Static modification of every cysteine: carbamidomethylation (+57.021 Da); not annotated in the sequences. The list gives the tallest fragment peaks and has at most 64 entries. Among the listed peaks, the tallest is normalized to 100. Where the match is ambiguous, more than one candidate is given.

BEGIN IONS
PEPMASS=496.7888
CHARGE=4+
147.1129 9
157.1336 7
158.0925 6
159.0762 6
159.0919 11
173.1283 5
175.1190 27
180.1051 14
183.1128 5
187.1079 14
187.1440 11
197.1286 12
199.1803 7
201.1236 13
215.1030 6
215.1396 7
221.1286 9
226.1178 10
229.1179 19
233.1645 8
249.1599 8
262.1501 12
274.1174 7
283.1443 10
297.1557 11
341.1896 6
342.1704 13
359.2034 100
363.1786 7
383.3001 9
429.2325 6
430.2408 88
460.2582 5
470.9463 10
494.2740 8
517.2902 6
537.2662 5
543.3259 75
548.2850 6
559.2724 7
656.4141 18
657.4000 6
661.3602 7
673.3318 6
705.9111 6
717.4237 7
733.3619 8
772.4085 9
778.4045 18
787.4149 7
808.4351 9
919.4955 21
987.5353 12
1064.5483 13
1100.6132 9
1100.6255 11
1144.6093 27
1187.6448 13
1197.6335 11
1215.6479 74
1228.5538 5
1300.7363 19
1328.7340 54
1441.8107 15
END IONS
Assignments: 175.1190: y1 +R, 262.1501: y2 +S, 359.2034: y3 +P, 180.1051: y3^2, 430.2408: y4 +A, 543.3259: y5 +L, 656.4141: y6 +L, 229.1179: b2 +ID, 429.2325: b4 +LS, 919.4955: b8, 460.2582: b8^2, 1144.6093: b10 +PQ, 1215.6479: b11 +A, 1328.7340: b12 +L, 1441.8107: b13 +L, 158.0925: y1-NH3, 341.1896: y3-H2O, 1197.6335: b11-H2O, 201.1236: a2, 1187.6448: a11, 1300.7363: a12, 226.1178: int QP, 297.1557: int PQA, 363.1786: int PHQ
ID: IDLSKPHQPQALLLAPSR [near certain]
Mods: none
Theoretical neutral mass: 1983.1265 Da
Intensity explained: 66%
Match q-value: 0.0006
Protein: RNA helicase (SMACR_03227, A0A8S8ZZ79)
Position in protein: 138-155

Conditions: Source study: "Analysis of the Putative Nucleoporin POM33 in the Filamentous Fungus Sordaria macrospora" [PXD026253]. Sample from Sordaria macrospora. The sample: material: mycelium; medium: biomalt maize medium (BMM), liquid; time: 3 days growth; extract: anti-TagRFP-T pulldown, in-gel tryptic digest. The peptides result from digestion with trypsin. The instrument used was Q Exactive HF. These are deconvoluted peaks, so an ion of higher charge, the precursor included, can appear at its 1+ m/z.